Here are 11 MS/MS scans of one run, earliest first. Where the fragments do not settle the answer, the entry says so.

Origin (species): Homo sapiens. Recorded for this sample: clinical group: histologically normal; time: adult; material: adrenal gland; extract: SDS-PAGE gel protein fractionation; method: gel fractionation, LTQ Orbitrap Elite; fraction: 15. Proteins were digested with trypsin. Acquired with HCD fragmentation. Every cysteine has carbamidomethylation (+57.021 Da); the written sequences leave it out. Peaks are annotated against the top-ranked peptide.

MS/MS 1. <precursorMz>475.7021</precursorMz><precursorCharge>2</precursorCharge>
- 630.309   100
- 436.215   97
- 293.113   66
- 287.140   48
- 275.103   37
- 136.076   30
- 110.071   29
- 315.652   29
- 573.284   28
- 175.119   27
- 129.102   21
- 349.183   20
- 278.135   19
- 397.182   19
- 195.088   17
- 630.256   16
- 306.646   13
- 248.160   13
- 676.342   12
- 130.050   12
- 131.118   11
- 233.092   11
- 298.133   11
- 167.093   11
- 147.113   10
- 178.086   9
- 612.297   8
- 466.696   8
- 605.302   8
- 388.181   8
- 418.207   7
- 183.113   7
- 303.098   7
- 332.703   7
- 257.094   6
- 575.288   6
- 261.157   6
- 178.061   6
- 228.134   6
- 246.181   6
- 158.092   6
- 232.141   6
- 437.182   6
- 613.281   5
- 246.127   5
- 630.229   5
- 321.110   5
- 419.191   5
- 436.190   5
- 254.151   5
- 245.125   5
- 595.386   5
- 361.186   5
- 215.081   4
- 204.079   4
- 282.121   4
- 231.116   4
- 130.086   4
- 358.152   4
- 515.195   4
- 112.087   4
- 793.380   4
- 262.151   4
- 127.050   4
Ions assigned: 175.119 = y1, 262.151 = y2, 349.183 = y3, 436.215 = y4, 287.140 = y5(2+), 315.652 = y6(2+), 397.182 = y7(2+), 321.110 = b2, 158.092 = y1-NH3, 245.125 = y2-NH3, 418.207 = y4-H2O, 419.191 = y4-NH3, 278.135 = y5-H2O(2+), 306.646 = y6-H2O(2+), 388.181 = y7-H2O(2+), 303.098 = b2-H2O, 130.050 = a1, 293.113 = a2, 466.696 = parent-H2O(2+), 167.093 = int GH-CO, 195.088 = int GH, 282.121 = int GHS, 358.152 = int YGH, 110.071 = immonium H, 112.087 = immonium R-NH3, 136.076 = immonium Y
First choice: (+42.01)-DYGHSSSR
Match probability: 0.99

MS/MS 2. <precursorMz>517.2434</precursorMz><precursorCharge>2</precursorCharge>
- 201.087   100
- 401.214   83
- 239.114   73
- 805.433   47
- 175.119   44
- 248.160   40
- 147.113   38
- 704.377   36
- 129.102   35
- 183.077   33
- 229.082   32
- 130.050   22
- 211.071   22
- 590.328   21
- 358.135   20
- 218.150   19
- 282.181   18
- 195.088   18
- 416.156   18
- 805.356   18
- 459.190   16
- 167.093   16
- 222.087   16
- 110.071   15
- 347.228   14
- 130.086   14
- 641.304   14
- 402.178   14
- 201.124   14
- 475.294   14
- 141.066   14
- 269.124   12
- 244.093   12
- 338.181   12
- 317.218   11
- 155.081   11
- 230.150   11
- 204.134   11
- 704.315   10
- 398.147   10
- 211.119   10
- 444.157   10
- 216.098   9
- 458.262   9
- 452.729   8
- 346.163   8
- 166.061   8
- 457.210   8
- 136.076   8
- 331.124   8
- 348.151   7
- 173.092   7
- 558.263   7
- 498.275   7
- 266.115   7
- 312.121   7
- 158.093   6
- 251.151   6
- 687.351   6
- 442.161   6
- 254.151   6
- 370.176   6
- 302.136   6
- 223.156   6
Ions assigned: 147.113 = y1, 248.160 = y2, 347.228 = y3, 229.082 = b2, 129.102 = y1-H2O, 130.086 = y1-NH3, 230.150 = y2-H2O, 458.262 = y4-NH3, 211.071 = b2-H2O, 312.121 = b3-H2O, 130.050 = a1, 201.087 = a2, 302.136 = a3, 331.124 = int TND, 358.135 = int NDQ
First choice: (+42.01)-DATNDQVTK
Match probability: 0.99
Protein's organism: Homo sapiens

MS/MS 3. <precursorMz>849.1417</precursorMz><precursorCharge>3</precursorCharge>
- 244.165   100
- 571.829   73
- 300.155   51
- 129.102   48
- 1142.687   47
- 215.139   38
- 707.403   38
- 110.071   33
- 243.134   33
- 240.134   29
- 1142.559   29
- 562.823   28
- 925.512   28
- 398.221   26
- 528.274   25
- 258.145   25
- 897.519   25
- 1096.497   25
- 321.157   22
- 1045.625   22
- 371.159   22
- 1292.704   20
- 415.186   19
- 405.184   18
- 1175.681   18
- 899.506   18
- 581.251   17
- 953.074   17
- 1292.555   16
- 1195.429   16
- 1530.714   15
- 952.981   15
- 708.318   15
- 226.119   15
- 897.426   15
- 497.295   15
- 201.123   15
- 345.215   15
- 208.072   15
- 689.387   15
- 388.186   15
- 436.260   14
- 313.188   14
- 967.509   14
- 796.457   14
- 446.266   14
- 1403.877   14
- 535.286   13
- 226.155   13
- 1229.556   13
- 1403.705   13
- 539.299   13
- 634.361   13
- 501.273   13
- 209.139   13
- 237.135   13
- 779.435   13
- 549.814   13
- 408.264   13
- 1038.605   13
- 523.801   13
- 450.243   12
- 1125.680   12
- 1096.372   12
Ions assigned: 244.165 = y2, 345.215 = y3, 539.299 = y5, 571.829 = y11(2+), 243.134 = b2, 300.155 = b3, 528.274 = b5, 129.102 = y1-H2O, 226.155 = y2-H2O, 689.387 = y7-H2O, 562.823 = y11-H2O(2+), 215.139 = a2, 226.119 = int PAG, 398.221 = int IHF, 415.186 = int EGLD, 436.260 = int PPQL, 110.071 = immonium H
First choice: IEGLDIHFIHVKPPQLPAGHTPK with an M+1 precursor
Match probability: 0.90
Protein's organism: Homo sapiens

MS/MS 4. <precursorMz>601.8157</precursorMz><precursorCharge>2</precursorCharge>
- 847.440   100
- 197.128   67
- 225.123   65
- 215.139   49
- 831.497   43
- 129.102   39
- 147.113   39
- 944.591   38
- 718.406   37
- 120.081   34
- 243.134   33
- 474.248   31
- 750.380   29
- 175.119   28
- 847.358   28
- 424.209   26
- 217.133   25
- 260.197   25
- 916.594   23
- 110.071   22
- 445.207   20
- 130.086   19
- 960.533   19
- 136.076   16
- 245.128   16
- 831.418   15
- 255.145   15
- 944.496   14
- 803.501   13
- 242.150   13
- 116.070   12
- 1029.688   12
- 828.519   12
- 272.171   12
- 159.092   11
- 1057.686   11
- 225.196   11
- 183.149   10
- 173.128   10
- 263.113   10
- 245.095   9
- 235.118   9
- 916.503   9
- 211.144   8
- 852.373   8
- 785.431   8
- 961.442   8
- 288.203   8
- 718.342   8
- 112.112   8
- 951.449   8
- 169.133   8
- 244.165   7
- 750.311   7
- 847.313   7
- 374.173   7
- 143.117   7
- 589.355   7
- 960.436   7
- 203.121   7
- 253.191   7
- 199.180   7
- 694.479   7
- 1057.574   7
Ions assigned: 175.119 = y1, 272.171 = y2, 474.248 = y4, 424.209 = y7(2+), 243.134 = b2, 255.145 = y2-NH3, 225.123 = b2-H2O, 116.070 = a1, 215.139 = a2, 374.173 = int PFE, 445.207 = int PFEA, 120.081 = immonium F
First choice: (+42.01)-TVLPFEAMPR
Match probability: 0.99
Protein's organism: Homo sapiens

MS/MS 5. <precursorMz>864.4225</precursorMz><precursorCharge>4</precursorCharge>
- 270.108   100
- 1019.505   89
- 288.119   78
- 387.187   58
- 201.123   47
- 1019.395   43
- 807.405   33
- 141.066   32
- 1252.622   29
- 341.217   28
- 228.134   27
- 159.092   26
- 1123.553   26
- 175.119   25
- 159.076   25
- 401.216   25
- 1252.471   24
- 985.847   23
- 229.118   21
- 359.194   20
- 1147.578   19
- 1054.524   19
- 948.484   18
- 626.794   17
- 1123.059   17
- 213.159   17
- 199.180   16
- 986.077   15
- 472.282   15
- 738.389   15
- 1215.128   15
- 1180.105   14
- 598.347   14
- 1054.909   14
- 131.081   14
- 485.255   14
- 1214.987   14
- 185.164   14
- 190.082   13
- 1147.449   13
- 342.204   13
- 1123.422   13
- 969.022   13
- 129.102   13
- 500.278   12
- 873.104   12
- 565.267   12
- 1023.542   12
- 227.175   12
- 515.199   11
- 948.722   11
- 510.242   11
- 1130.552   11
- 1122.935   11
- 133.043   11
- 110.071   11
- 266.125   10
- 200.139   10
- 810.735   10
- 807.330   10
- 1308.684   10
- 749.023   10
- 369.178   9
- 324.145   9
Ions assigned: 175.119 = y1, 401.216 = y3, 159.076 = b2, 288.119 = b3, 387.187 = b4, 500.278 = b5, 141.066 = b2-H2O, 270.108 = b3-H2O, 369.178 = b4-H2O, 131.081 = a2, 359.194 = a4, 341.217 = int IIN, 342.204 = int EVI, 110.071 = immonium H, 159.092 = immonium W
First choice: GTEVIINLWALHHNEKEWHQPDQFMPER
Match probability: 0.90
Protein's organism: Homo sapiens

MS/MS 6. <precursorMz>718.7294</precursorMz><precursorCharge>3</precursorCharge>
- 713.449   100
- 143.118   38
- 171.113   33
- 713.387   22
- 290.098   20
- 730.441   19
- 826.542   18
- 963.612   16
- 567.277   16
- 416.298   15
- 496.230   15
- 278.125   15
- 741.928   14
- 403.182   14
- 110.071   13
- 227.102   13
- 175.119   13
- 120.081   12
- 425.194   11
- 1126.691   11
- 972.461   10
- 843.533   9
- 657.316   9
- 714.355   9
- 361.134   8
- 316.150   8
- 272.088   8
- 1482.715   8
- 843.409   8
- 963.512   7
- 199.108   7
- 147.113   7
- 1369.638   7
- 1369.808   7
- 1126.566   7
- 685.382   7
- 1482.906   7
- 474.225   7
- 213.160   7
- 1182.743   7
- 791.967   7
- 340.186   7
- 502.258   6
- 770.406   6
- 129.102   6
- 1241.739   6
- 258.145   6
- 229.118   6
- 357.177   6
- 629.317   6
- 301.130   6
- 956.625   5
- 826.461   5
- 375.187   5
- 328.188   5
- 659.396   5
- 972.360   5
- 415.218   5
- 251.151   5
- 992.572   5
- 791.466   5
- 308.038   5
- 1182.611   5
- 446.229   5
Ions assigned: 175.119 = y1, 171.113 = b2, 258.145 = b3, 143.118 = a2, 110.071 = immonium H
First choice: VASSDLVLQNYHIPAGTLVR with an M+1 precursor
Match probability: 0.60

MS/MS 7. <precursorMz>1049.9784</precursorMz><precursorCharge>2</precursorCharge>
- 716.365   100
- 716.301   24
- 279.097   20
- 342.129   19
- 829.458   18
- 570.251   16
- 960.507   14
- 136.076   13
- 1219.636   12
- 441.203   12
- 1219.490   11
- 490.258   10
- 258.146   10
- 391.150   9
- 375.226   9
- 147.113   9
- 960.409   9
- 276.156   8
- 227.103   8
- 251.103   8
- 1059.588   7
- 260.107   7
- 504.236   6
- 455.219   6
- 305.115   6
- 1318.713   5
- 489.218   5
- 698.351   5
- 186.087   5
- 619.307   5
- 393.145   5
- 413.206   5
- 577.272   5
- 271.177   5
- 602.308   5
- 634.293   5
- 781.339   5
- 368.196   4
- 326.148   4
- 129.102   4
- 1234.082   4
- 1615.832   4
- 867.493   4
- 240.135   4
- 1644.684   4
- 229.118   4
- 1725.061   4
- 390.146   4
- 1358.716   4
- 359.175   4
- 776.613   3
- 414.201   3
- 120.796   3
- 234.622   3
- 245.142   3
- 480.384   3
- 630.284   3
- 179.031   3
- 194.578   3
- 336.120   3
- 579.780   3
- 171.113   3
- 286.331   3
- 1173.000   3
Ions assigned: 147.113 = y1, 276.156 = y2, 375.226 = y3, 490.258 = y4, 619.307 = y5, 716.365 = y6, 279.097 = b2, 577.272 = b6, 634.293 = b7, 781.339 = b8, 129.102 = y1-H2O, 258.146 = y2-H2O, 698.351 = y6-H2O, 251.103 = a2, 136.076 = immonium Y
First choice: YDLGGAGM(+15.99)VCVMLPEDVEK
Match probability: 0.55
Also possible: YDLGGAGMVCVM(+15.99)LPEDVEK (0.35)
Protein's organism: Homo sapiens

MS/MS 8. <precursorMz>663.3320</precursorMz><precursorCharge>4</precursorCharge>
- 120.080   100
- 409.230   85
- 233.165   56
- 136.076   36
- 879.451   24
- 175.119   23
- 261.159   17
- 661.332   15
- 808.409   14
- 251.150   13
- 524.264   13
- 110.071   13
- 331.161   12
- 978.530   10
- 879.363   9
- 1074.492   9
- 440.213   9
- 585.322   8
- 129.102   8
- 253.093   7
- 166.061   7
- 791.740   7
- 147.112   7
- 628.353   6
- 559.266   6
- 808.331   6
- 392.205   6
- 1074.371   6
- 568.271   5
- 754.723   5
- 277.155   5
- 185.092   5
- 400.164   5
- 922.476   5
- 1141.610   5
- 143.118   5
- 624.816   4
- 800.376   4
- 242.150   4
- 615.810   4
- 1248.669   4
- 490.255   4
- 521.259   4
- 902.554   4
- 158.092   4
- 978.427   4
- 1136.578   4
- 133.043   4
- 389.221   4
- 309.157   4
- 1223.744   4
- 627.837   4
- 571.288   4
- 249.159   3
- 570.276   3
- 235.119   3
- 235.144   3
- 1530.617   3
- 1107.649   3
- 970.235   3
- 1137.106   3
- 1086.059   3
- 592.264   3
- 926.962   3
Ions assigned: 175.119 = y1, 409.230 = y3, 331.161 = y5(2+), 440.213 = y7(2+), 261.159 = b2, 389.221 = b3, 158.092 = y1-NH3, 392.205 = y3-NH3, 233.165 = a2, 235.119 = int PH, 242.150 = int LQ, 249.159 = int LY-CO, 253.093 = int HD, 277.155 = int LY, 571.288 = int FFLY, 110.071 = immonium H, 120.080 = immonium F, 136.076 = immonium Y
First choice: FLQTQDDRPFFLYVAFHDPHR with an M+1 precursor
Match probability: 0.90
Protein's organism: Homo sapiens

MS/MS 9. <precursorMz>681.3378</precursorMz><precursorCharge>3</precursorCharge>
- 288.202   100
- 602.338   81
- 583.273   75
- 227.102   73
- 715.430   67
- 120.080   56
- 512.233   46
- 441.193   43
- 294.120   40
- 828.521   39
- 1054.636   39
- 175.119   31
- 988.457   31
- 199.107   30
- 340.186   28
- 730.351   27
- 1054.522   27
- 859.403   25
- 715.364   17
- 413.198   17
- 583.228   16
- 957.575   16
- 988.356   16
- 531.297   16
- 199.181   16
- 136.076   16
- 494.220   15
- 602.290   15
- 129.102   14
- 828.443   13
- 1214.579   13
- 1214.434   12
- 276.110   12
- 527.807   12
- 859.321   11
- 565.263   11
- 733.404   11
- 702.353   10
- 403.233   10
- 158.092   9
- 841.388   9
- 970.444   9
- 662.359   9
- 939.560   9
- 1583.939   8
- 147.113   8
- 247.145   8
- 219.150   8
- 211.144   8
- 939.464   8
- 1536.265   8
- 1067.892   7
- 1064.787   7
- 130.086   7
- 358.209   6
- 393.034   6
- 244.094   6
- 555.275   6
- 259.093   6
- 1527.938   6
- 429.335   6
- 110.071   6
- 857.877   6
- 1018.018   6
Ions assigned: 175.119 = y1, 288.202 = y2, 403.233 = y3, 531.297 = y4, 602.338 = y5, 715.430 = y6, 358.209 = y6(2+), 527.807 = y9(2+), 294.120 = b3, 441.193 = b4, 512.233 = b5, 583.273 = b6, 730.351 = b7, 158.092 = y1-NH3, 276.110 = b3-H2O, 494.220 = b5-H2O, 565.263 = b6-H2O, 413.198 = a4, 555.275 = a6, 110.071 = immonium H, 120.080 = immonium F
First choice: (+42.01)-GGHFAAFEEPELLAQDIR
Match probability: 0.99
Protein's organism: Homo sapiens

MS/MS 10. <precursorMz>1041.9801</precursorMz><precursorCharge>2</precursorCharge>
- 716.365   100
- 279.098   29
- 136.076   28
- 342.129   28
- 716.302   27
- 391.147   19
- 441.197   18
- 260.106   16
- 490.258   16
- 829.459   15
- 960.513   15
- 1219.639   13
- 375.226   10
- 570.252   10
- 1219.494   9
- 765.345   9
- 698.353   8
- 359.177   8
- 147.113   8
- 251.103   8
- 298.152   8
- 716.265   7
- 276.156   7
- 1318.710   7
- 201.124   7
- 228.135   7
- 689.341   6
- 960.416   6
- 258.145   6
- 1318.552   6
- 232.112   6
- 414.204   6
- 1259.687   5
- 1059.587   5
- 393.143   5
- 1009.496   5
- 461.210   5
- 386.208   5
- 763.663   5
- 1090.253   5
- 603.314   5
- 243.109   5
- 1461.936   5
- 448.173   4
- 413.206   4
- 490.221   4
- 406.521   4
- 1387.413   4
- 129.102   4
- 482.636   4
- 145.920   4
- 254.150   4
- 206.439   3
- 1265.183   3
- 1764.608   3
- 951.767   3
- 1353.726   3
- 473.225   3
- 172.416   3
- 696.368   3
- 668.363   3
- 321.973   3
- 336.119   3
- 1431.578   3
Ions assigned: 147.113 = y1, 276.156 = y2, 375.226 = y3, 490.258 = y4, 279.098 = b2, 129.102 = y1-H2O, 258.145 = y2-H2O, 473.225 = y4-NH3, 251.103 = a2, 136.076 = immonium Y
First choice: YDLGGAGMVCVMLPEDVEK
Match probability: 0.90
Protein's organism: Homo sapiens

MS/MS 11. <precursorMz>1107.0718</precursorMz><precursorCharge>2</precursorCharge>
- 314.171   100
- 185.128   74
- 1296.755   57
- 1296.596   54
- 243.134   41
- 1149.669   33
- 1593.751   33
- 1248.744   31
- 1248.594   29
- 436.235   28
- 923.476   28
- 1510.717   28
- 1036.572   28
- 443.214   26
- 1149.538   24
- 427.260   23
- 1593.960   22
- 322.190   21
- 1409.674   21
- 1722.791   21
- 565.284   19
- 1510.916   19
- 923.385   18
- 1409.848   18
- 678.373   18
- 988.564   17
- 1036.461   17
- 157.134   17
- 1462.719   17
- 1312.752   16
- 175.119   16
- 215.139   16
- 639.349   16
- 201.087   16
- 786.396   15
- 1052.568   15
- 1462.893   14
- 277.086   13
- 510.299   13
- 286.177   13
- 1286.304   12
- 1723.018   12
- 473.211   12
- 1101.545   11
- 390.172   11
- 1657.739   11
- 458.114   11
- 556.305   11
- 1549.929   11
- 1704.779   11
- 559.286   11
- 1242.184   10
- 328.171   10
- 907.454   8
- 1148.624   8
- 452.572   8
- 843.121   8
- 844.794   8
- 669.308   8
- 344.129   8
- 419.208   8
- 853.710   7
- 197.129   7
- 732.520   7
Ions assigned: 175.119 = y1, 322.190 = y2, 436.235 = y3, 565.284 = y4, 678.373 = y5, 185.128 = b2, 314.171 = b3, 427.260 = b4, 556.305 = b5, 419.208 = y3-NH3, 157.134 = a2, 286.177 = a3, 390.172 = int LEM(+15.99)
First choice: IAELEM(+15.99)TIFLINMLENFR
Match probability: 0.60
Also possible: IAELEMTIFLINM(+15.99)LENFR (0.30)
Protein's organism: Homo sapiens